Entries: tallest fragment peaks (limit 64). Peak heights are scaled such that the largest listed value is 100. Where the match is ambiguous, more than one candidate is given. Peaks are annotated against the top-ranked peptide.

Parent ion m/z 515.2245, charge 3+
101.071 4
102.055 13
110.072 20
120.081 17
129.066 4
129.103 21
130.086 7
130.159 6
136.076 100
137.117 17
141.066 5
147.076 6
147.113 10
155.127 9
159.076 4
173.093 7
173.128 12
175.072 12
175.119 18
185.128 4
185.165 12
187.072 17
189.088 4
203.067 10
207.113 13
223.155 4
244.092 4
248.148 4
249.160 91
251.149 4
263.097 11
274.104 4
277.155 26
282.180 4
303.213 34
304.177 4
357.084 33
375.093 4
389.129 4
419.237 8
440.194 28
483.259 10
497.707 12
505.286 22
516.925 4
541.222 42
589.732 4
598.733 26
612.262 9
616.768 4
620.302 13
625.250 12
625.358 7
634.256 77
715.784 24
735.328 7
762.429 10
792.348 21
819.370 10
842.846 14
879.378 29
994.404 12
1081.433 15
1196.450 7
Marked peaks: 175.119 y1 | 303.213 y2 | 620.302 y5 | 735.328 y6 | 792.348 y7 | 879.378 y8 | 440.194 y8 2+ | 994.404 y9 | 497.707 y9 2+ | 1081.433 y10 | 541.222 y10 2+ | 1196.450 y11 | 598.733 y11 2+ | 634.256 y12 2+ | 715.784 y13 2+ | 277.155 b2 | 589.732 y11-H2O 2+ | 625.250 y12-H2O 2+ | 249.160 a2 | 159.076 internal-AD-CO | 175.072 internal-DS-CO | 187.072 internal-AD | 203.067 internal-DS | 274.104 internal-ADS | 389.129 internal-ADSD | 136.076 imm(Y)
Match: LYADSDSGDDSDKR, 0.99
Modifications: none | Molecular formula: C61H94N18O29 | Monoisotopic mass: 1542.6434 Da | Precursor mass error: +5.3 ppm | Protein: Kinesin-like protein KIF1C (KIF1C, O43896) | Species: Homo sapiens

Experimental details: The sample originates from Homo sapiens. Sample conditions: material: prostate tissue, FFPE radical prostatectomy; extract: whole cell protein extract, FASP digest; method: super-SILAC spike-in, SAX fractionation, Q Exactive. The protease here was trypsin. The fragments were produced by HCD.